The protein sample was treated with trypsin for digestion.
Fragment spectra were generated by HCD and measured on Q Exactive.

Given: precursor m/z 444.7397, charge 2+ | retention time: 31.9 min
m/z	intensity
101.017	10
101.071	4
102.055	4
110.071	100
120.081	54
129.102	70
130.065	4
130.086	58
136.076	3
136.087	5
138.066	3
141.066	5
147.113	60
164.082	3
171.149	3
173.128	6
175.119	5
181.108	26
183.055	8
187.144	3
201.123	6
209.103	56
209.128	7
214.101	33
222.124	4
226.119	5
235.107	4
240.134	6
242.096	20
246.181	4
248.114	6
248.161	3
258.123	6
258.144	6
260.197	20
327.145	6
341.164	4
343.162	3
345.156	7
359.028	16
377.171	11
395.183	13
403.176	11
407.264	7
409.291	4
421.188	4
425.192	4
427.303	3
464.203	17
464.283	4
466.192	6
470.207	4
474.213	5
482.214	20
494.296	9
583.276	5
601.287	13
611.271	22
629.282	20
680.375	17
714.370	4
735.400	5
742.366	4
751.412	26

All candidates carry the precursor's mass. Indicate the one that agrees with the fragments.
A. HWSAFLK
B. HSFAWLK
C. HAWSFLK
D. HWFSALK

Option C: HAWSFLK. Matched b and y ion counts: 7 for A, 5 for B, 11 for C and 5 for D.

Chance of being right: 99%
Identified fragments: 147.113 y1 | 260.197 y2 | 407.264 y3 | 494.296 y4 | 680.375 y5 | 751.412 y6 | 209.103 b2 | 395.183 b3 | 482.214 b4 | 629.282 b5 | 742.366 b6 | 129.102 y1-H2O | 130.086 y1-NH3 | 377.171 b3-H2O | 464.203 b4-H2O | 611.271 b5-H2O | 181.108 a2 | 601.287 a5 | 714.370 a6 | 235.107 internal SF | 258.123 internal AW | 327.145 internal AWS-H2O | 345.156 internal AWS | 403.176 internal WSF-H2O | 421.188 internal WSF | 110.071 imm. H | 120.081 imm. F